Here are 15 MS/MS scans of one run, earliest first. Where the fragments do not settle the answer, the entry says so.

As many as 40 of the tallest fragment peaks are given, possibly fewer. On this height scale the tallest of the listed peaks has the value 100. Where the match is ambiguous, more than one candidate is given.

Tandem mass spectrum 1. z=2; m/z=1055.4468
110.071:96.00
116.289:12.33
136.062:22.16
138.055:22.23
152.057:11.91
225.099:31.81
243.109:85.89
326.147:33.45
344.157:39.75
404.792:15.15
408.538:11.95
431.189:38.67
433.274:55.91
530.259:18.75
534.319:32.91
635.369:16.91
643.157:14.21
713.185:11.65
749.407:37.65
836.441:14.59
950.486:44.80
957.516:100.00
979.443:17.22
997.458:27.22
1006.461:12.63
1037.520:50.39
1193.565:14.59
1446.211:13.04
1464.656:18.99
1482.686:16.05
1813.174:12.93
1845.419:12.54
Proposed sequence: [+304.2071]-QTTNSNSSS[+79.9663]SSDVSTHS - 35%; else [+304.2071]-QTTNSNSSSSS[+79.9663]DVSTHS - 30%; else [+304.2071]-QTTNSNSS[+79.9663]SSSDVSTHS - 15%; else [+304.2071]-QTTNSNSSSS[+79.9663]SDVSTHS - 15%
The doubt is over which residue is modified.
Precursor neutral mass: 2108.879 Da
Annotation, taking the likeliest candidate: 110.071 (H immonium), 225.099 (y2-H2O), 243.109 (y2), 326.147 (y3-H2O), 344.157 (y3), 431.189 (y4), 433.274 (b1), 530.259 (y5), 534.319 (b2), 635.369 (b3), 749.407 (b4), 836.441 (b5), 950.486 (b6), 1006.461 (p-H3PO4^2), 1037.520 (b7), 1193.565 (b9-H3PO4)

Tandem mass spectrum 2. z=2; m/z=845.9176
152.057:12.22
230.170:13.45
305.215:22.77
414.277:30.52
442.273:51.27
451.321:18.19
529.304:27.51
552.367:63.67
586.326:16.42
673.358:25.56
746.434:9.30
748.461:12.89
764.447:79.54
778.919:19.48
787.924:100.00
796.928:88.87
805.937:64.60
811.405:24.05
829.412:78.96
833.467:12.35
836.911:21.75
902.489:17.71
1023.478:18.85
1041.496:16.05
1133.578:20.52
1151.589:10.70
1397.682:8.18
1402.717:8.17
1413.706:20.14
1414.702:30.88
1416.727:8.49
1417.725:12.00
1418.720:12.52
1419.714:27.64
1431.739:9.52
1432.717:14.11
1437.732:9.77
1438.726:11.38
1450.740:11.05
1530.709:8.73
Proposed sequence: [+304.2071]-HSGSSS[+79.9663]PDTK[+304.2071] - 98%
Mods: a TMTpro tag on the N-terminus, phosphorylation on S6 and a TMTpro tag on K10
Chemical formula: C55[13C]14H114N15[15N]4O27P
Matched intensity: 54%
Bonds covered: 7 of 9
Precursor neutral mass: 1689.821 Da
Cleavage: one end was not made by the enzyme
Annotation: 305.215 (intact tag), 414.277 (a1), 442.273 (b1), 451.321 (y1), 529.304 (b2), 552.367 (y2), 586.326 (b3), 673.358 (b4), 746.434 (y4-H2O), 764.447 (y4), 796.928 (p-H3PO4^2), 829.412 (b6-H3PO4), 833.467 (y5-H3PO4), 836.911 (p-H2O^2), 1041.496 (b8-H3PO4), 1151.589 (y9-H3PO4)

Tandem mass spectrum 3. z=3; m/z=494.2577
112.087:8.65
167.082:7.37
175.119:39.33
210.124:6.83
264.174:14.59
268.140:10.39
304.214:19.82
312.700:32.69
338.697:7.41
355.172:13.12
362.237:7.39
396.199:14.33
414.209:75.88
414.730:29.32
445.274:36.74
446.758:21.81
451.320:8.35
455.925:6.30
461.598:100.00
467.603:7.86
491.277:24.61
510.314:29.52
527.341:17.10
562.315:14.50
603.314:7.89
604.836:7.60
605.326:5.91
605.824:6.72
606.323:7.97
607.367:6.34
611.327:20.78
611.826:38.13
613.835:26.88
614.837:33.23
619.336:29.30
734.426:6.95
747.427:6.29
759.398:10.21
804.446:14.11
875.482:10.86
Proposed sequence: [+304.2071]-GEAGAS[+79.9663]PPVRR - 99%
Mods: a TMTpro tag on the N-terminus and phosphorylation on S6
Chemical formula: C53[13C]7H103N18[15N]2O21P
Matched intensity: 48%
Bonds covered: 8 of 10
Precursor neutral mass: 1479.751 Da
Cleavage: one end was not made by the enzyme
Annotation: 112.087 (R-NH3 immonium), 175.119 (y1), 264.174 (y4^2), 312.700 (y5^2), 362.237 (b1), 396.199 (y6^2), 446.758 (y9-H3PO4^2), 461.598 (p-H3PO4^3), 491.277 (b2), 510.314 (y4-NH3), 527.341 (y4), 562.315 (b3), 604.836 (b10-H3PO4^2), 607.367 (y5-NH3), 619.336 (b4), 759.398 (b6-H3PO4)

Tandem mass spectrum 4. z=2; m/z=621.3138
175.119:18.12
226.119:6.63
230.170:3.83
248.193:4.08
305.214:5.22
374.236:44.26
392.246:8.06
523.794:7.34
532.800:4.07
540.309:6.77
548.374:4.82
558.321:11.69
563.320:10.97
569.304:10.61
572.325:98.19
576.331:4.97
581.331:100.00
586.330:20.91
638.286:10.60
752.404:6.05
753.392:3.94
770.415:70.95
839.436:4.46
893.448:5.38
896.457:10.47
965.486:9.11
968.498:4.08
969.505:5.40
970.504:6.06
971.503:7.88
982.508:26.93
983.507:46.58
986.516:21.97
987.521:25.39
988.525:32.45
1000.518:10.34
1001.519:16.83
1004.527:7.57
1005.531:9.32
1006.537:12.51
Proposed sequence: [+304.2071]-S[+79.9663]PSPQSVR - 80%; else something else - 20%
Precursor neutral mass: 1240.613 Da
Annotation: 175.119 (y1), 305.214 (intact tag), 558.321 (b3-H3PO4), 569.304 (y5-NH3), 572.325 (p-H3PO4^2), 586.330 (y5), 638.286 (b3-H2O), 752.404 (y7-H2O), 753.392 (y7-NH3), 770.415 (y7)

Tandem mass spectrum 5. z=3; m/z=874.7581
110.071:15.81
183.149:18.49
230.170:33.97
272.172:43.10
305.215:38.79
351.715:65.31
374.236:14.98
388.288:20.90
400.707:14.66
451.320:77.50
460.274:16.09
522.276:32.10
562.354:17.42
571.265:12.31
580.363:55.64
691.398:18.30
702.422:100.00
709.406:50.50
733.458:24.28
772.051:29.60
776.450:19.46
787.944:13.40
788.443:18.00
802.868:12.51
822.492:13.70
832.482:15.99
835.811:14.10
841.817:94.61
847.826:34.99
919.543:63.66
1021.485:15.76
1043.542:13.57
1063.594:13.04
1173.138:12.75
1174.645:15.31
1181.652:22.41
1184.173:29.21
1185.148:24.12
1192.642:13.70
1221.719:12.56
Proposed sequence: [+304.2071]-TRGT[+79.9663]PEDGAC[+57.0215]EGSPLEEK[+304.2071] picked at isotope +1 - 60%; else [+304.2071]-T[+79.9663]RGTPEDGAC[+57.0215]EGSPLEEK[+304.2071] picked at isotope +1 - 40%
The doubt is over which residue is modified.
Precursor neutral mass: 2621.252 Da (M+1 peak)
Annotation, taking the likeliest candidate: 305.215 (intact tag), 351.715 (b4-H3PO4^2), 400.707 (b4^2), 451.320 (y1), 460.274 (y5^2), 522.276 (b7-H3PO4^2), 562.354 (y2-H2O), 571.265 (b7^2), 580.363 (y2), 691.398 (y3-H2O), 702.422 (b4-H3PO4), 709.406 (y3), 802.868 (b13-H3PO4^2), 822.492 (y4), 919.543 (y5), 1043.542 (b7-H3PO4), 1063.594 (y7), 1192.642 (y8)

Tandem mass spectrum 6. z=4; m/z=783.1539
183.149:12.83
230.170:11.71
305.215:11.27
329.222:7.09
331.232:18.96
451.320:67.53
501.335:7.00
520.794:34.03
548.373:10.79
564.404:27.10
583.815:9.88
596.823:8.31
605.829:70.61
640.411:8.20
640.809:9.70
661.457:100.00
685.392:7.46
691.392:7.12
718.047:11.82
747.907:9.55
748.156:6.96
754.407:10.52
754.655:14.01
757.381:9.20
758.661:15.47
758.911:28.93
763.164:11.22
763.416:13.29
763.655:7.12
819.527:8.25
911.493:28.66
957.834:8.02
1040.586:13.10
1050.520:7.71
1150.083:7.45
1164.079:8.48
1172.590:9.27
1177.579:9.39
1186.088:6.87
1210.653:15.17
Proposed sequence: [+304.2071]-PVRPGGGDTS[+79.9663]PRYESQQNGTPLK[+304.2071] - 90%
Mods: a TMTpro tag on the N-terminus, phosphorylation on S10 and a TMTpro tag on K23
Chemical formula: C119[13C]14H216N35[15N]4O45P
Matched intensity: 68%
Bonds covered: 8 of 22
Precursor neutral mass: 3128.586 Da
Annotation: 305.215 (intact tag), 329.222 (b3^2), 331.232 (y3^2), 451.320 (y1), 501.335 (b2), 520.794 (b8^2), 564.404 (y2), 605.829 (b10-H3PO4^2), 640.411 (b3-NH3), 661.457 (y3), 758.661 (p-H3PO4^4), 758.911 (p-H3PO4^4 isotope), 819.527 (y5), 911.493 (y13^2), 1040.586 (b8), 1186.088 (b20-H3PO4^2), 1210.653 (b10-H3PO4)

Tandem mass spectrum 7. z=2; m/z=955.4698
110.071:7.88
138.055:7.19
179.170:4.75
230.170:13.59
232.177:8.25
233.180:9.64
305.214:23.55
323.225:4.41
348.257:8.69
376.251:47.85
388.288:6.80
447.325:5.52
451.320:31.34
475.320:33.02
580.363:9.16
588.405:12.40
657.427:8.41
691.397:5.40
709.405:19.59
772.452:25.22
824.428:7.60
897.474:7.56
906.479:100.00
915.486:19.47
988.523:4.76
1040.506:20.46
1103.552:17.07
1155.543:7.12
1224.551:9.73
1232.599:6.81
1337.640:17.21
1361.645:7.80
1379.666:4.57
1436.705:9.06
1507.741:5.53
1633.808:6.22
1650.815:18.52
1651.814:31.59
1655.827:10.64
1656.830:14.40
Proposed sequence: [+304.2071]-AVLS[+79.9663]DSEDEEK[+304.2071] - 99%
Mods: a TMTpro tag on the N-terminus, phosphorylation on S4 and a TMTpro tag on K11
Chemical formula: C65[13C]14H131N14[15N]4O33P
Matched intensity: 71%
Bonds covered: 9 of 10
Precursor neutral mass: 1908.925 Da
Cleavage: one end was not made by the enzyme
Annotation: 305.214 (intact tag), 348.257 (a1), 376.251 (b1), 447.325 (a2), 451.320 (y1), 475.320 (b2), 580.363 (y2), 588.405 (b3), 657.427 (b4-H3PO4), 691.397 (y3-H2O), 709.405 (y3), 772.452 (b5-H3PO4), 824.428 (y4), 906.479 (p-H3PO4^2), 988.523 (b7-H3PO4), 1040.506 (y6), 1103.552 (b8-H3PO4), 1155.543 (y7), 1224.551 (y8-H3PO4), 1232.599 (b9-H3PO4), 1337.640 (y9-H3PO4), 1361.645 (b10-H3PO4), 1436.705 (y10-H3PO4)

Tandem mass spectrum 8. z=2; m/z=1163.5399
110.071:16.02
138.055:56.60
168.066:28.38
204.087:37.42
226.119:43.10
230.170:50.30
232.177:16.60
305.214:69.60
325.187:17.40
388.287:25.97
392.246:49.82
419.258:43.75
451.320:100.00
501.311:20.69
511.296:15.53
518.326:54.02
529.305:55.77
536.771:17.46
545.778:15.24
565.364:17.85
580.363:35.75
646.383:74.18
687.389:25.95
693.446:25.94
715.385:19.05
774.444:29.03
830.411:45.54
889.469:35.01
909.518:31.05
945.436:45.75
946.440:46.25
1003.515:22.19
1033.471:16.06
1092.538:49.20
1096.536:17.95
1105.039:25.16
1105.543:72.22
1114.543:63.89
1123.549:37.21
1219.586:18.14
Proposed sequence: [+304.2071]-SHWDDSTS[+79.9663]DSELEK[+304.2071] picked at isotope +2 - 45%; else [+304.2071]-SHWDDS[+79.9663]TSDSELEK[+304.2071] picked at isotope +2 - 30%; else [+304.2071]-SHWDDST[+79.9663]SDSELEK[+304.2071] picked at isotope +2 - 20%
The doubt is over which residue is modified.
Precursor neutral mass: 2325.065 Da (M+2 peak)
Annotation, taking the likeliest candidate: 110.071 (H immonium), 305.214 (intact tag), 392.246 (b1), 451.320 (y1), 501.311 (a2), 511.296 (b2-H2O), 529.305 (b2), 580.363 (y2), 687.389 (a3), 693.446 (y3), 715.385 (b3), 830.411 (b4), 909.518 (y5), 945.436 (b5), 946.440 (b5 isotope)

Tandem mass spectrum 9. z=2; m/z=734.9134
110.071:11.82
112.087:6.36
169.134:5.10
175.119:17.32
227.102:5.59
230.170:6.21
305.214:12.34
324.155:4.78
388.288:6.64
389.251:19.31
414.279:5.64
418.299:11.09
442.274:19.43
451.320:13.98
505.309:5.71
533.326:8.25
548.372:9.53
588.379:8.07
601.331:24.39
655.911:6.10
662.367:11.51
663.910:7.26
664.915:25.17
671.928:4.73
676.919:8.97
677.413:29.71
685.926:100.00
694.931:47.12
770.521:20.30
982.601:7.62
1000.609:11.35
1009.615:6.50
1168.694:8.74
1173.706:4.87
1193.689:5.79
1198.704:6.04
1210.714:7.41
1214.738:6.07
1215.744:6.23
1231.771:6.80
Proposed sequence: [+304.2071]-ILRT[+79.9663]PDTIR - 99%
Mods: a TMTpro tag on the N-terminus and phosphorylation on T4
Chemical formula: C55[13C]7H111N16[15N]2O20P
Matched intensity: 41%
Bonds covered: 4 of 8
Precursor neutral mass: 1467.812 Da
Cleavage: one end was not made by the enzyme
Annotation: 112.087 (R-NH3 immonium), 175.119 (y1), 305.214 (intact tag), 389.251 (y3), 418.299 (b1), 601.331 (y5), 685.926 (p-H3PO4^2), 770.521 (b4-H3PO4), 982.601 (b6-H3PO4)

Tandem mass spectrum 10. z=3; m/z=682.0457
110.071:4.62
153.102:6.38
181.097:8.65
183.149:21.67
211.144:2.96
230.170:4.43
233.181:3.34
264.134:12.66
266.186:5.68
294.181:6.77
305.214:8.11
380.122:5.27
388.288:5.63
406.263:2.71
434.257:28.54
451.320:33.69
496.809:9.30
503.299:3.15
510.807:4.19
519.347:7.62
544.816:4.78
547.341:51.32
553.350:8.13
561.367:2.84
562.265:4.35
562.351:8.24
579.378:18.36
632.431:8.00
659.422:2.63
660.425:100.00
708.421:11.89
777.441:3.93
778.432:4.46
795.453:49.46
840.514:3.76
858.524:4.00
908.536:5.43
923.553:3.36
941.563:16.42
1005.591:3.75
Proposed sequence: [+304.2071]-EILPTT[+79.9663]PISEQK[+304.2071] - 98%
Mods: a TMTpro tag on the N-terminus, phosphorylation on T6 and a TMTpro tag on K12
Chemical formula: C76[13C]14H153N16[15N]4O30P
Matched intensity: 82%
Bonds covered: 10 of 11
Precursor neutral mass: 2043.115 Da
Cleavage: one end was not made by the enzyme
Annotation: 183.149 (int. LP-CO), 211.144 (int. LP), 305.214 (intact tag), 380.122 (int. PTT[+79.9663]), 406.263 (a1), 434.257 (b1), 451.320 (y1), 503.299 (y6^2), 519.347 (a2), 544.816 (y7-H3PO4^2), 547.341 (b2), 561.367 (y2-H2O), 562.351 (y2-NH3), 579.378 (y2), 632.431 (a3), 660.425 (b3), 708.421 (y3), 777.441 (y4-H2O), 778.432 (y4-NH3), 795.453 (y4), 840.514 (b5-H2O), 858.524 (b5), 908.536 (y5), 941.563 (b6-H3PO4), 1005.591 (y6)

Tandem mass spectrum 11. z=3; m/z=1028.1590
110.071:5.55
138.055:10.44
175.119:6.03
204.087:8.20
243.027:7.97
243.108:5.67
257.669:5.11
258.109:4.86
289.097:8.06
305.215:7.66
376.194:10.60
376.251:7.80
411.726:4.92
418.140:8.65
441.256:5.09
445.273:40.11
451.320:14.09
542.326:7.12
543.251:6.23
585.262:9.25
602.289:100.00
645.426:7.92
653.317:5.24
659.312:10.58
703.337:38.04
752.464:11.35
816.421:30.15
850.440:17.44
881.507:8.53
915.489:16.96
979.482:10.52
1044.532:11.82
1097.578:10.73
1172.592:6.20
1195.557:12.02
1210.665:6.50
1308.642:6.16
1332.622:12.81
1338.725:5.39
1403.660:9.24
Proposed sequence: [+304.2071]-AS[+79.9663]PPIETDLQNQAC[+57.0215]QEVLTPENSR picked at isotope +1 - 98%
Mods: a TMTpro tag on the N-terminus, phosphorylation on S2 and carbamidomethylation on C14
Chemical formula: C119[13C]7H207N34[15N]2O49PS
Matched intensity: 85%
Bonds covered: 16 of 23
Precursor neutral mass: 3081.455 Da (M+1 peak)
Annotation: 175.119 (y1), 243.108 (int. QN), 258.109 (int. QE), 289.097 (int. C[+57.0215]Q), 305.215 (intact tag), 376.194 (y3), 376.251 (b1), 418.140 (int. C[+57.0215]QE), 445.273 (b2-H3PO4), 542.326 (b3-H3PO4), 543.251 (b2), 585.262 (y5-NH3), 602.289 (y5), 653.317 (int. PPIETD), 703.337 (y6), 752.464 (b5-H3PO4), 816.421 (y7), 850.440 (b5), 881.507 (b6-H3PO4), 915.489 (y8), 979.482 (b6), 1044.532 (y9), 1097.578 (b8-H3PO4), 1172.592 (y10), 1195.557 (b8), 1210.665 (b9-H3PO4), 1308.642 (b9), 1332.622 (y11), 1338.725 (b10-H3PO4), 1403.660 (y12)

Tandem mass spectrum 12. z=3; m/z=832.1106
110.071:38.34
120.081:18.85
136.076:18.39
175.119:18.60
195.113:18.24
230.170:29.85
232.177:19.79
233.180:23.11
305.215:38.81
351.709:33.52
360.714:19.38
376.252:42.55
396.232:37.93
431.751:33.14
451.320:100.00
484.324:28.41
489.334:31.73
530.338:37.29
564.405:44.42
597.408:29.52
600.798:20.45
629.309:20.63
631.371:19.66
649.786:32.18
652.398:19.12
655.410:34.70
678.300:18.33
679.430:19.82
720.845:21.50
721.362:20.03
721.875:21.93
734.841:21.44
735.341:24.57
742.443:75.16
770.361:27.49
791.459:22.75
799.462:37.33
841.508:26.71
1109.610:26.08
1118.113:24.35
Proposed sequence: [+304.2071]-RSPGGGS[+79.9663]EAN[+0.9840]GLALVSGFK[+304.2071] picked at isotope +1 - 80%; else something else - 20%
Precursor neutral mass: 2493.310 Da (M+1 peak)
Annotation: 120.081 (F immonium), 305.215 (intact tag), 451.320 (y1), 530.338 (b2-H2O), 600.798 (b10-H3PO4^2), 629.309 (b11-H3PO4^2), 649.786 (b10^2), 655.410 (y3), 678.300 (b11^2), 734.841 (b12^2), 735.341 (b12^2 isotope), 742.443 (y4), 770.361 (b13^2), 841.508 (y5)

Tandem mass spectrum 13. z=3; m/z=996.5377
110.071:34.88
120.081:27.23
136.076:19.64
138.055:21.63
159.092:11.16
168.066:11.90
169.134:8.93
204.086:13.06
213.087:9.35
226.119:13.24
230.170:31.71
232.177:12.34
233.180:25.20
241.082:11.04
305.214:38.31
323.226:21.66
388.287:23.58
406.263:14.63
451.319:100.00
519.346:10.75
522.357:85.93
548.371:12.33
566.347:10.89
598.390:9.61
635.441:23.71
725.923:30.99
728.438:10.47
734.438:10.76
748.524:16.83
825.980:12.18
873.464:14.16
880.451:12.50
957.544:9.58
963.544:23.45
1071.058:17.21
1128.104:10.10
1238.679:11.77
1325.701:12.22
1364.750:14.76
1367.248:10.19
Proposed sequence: [+304.2071]-TLSS[+79.9663]K[+304.2071]VEDLSTC[+57.0215]NDLIAK[+304.2071] picked at isotope +1 - 50%; else [+304.2071]-TLS[+79.9663]SK[+304.2071]VEDLSTC[+57.0215]NDLIAK[+304.2071] picked at isotope +1 - 45%
The doubt is over which residue is modified.
Precursor neutral mass: 2986.591 Da (M+1 peak)
Annotation, taking the likeliest candidate: 305.214 (intact tag), 406.263 (b1), 451.319 (y1), 519.346 (b2), 522.357 (y2), 635.441 (y3), 725.923 (b8-H3PO4^2), 748.524 (y4), 825.980 (b10-H3PO4^2), 963.544 (p-H3PO4^3), 1071.058 (b14-H3PO4^2), 1238.679 (y8), 1325.701 (y9)

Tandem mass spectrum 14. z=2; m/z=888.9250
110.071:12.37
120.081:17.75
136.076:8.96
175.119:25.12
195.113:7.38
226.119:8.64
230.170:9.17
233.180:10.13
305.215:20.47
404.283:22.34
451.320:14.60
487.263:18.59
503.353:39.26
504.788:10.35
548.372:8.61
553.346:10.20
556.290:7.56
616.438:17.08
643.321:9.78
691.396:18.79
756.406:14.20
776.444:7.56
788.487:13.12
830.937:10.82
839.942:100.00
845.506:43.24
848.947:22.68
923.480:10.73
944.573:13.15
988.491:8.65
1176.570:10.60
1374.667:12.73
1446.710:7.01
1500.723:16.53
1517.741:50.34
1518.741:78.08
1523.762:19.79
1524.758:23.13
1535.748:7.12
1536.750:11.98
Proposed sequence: [+304.2071]-PTSTYS[+79.9663]LSSFFR - 90%
Mods: a TMTpro tag on the N-terminus and phosphorylation on S6
Chemical formula: C72[13C]7H119N16[15N]2O26P
Matched intensity: 32%
Bonds covered: 5 of 11
Precursor neutral mass: 1775.835 Da
Annotation: 120.081 (F immonium), 136.076 (Y immonium), 175.119 (y1), 305.215 (intact tag), 556.290 (y4), 643.321 (y5), 691.396 (b4), 756.406 (y6), 839.942 (p-H3PO4^2), 923.480 (b6-H3PO4), 988.491 (y8-H3PO4), 1176.570 (y10-H3PO4)

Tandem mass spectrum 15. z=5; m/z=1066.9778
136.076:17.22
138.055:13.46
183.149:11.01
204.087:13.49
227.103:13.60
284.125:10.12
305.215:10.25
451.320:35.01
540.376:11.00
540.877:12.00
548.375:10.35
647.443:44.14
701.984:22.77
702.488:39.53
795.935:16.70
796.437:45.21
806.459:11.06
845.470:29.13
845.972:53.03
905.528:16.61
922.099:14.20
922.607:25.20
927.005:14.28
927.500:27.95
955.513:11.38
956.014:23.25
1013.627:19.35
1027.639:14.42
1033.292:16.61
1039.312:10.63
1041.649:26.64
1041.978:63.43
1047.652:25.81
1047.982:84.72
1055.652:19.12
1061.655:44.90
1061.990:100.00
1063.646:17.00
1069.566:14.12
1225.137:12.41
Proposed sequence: [+304.2071]-K[+304.2071]YYPTAEEVYGPEVETIVQEEDT[+79.9663]QPLTEPIIK[+304.2071]PVK[+304.2071] picked at isotope +1 - 60%; else [+304.2071]-K[+304.2071]YYPTAEEVYGPEVET[+79.9663]IVQEEDTQPLTEPIIK[+304.2071]PVK[+304.2071] picked at isotope +1 - 25%; else something else - 15%
The doubt is over which residue is modified.
Precursor neutral mass: 5329.853 Da (M+1 peak)
Annotation, taking the likeliest candidate: 136.076 (Y immonium), 284.125 (int. GPE), 305.215 (intact tag), 451.320 (y1), 540.376 (y4^2), 540.877 (y4^2 isotope), 647.443 (y3), 701.984 (y7^2), 702.488 (y7^2 isotope), 795.935 (b8^2), 796.437 (b8^2 isotope), 845.470 (b9^2), 845.972 (b9^2 isotope), 922.099 (y11^2), 922.607 (y11^2 isotope), 927.005 (b10^2), 927.500 (b10^2 isotope), 955.513 (b11^2), 956.014 (b11^2 isotope), 1027.639 (y13-H3PO4^2), 1063.646 (b3)

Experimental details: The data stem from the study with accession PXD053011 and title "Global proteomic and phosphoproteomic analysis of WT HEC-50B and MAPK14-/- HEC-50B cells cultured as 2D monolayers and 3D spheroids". The sample comes from Homo sapiens. Proteolysis was carried out with trypsin. Instrument used: Orbitrap Exploris 480. Fragmentation used: HCD.